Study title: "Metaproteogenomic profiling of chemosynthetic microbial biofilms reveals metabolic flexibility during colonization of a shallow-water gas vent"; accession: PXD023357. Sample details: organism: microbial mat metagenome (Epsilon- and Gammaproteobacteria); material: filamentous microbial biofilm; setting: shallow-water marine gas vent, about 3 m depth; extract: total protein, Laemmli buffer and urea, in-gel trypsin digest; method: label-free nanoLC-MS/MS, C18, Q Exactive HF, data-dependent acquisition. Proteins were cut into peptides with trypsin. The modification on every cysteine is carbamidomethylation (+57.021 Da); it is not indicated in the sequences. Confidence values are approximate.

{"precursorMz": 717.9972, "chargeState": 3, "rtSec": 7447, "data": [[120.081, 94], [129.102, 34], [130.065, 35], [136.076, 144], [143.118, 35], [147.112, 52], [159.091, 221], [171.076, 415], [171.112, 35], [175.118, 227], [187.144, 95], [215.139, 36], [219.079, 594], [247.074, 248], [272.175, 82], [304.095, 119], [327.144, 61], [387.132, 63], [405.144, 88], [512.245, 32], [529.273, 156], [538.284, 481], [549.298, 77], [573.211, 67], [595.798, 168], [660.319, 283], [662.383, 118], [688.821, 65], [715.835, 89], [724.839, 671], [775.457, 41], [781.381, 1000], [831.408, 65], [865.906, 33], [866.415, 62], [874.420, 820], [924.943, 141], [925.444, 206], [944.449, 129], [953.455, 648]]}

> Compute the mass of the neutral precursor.
2150.970 Da, obtained as 3 × (m/z − 1.00728).

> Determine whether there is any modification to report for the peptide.
No reportable modification.

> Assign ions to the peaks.
y1 +R = 175.118, y4 +PQE = 529.273, y8++ = 538.284, y9++ +D = 595.798, y10++ +E = 660.319, y11++ +E = 724.839, y12++ +L = 781.381, y13++ +W = 874.420, y14++ +T = 924.943, y15++ +G = 953.455, b2 +DM = 247.074, b3 +G = 304.095, b4 +T = 405.144, y4-NH3 = 512.245, y6-NH3 = 831.408, y11-H2O++ = 715.835, y13-NH3++ = 865.906, y15-H2O++ = 944.449, b4-H2O = 387.132, b5-H2O = 573.211, a2 = 219.079, immonium Y = 136.076, immonium W = 159.091, y13-NH3++ isotope = 866.415, y14++ isotope = 925.444

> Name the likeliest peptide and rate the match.
DMGTWLEEDNIYRPQER
Assignment confidence: 0.99

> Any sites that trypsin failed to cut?
No.

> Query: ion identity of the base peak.
m/z 781.381 is y12++: the last 12 residues (LEEDNIYRPQER), charge 2+.

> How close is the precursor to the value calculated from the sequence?
Calculated m/z 717.9970 implies an error of +0.3 ppm.

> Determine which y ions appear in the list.
y1, y4, y8, y9, y10, y11, y12, y13, y14 and y15.